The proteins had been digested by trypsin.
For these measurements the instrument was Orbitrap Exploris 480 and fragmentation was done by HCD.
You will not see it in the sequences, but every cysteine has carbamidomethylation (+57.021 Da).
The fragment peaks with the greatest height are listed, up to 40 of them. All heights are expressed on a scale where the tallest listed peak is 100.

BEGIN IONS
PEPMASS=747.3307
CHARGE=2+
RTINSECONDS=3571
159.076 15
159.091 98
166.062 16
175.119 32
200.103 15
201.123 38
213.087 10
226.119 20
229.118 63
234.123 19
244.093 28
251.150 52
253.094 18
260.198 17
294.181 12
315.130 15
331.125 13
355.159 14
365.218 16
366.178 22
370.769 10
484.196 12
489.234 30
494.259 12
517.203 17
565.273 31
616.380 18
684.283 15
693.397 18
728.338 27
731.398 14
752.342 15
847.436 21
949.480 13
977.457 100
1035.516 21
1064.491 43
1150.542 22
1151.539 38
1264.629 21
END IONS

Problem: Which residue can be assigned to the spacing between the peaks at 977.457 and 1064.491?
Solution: The residue mass of serine (S) is 87.032, which matches the gap of 87.034.

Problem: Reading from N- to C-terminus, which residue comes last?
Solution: It is lysine (K).

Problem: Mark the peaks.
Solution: {"y2": 294.181, "y3": 365.218, "y4": 494.259, "y6": 752.342, "y8": 977.457, "y8++": 489.234, "y9": 1064.491, "b3": 244.093, "b5": 517.203, "int PQE": 355.159, "int PQEEEA": 684.283, "Imm-W": 159.091}

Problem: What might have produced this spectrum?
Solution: GGEWSPQEEEAFK
Estimated confidence: near certain, 99%

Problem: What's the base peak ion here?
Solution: The identity of the m/z 977.457 peak is y8: the last 8 residues (PQEEEAFK), charge 1+.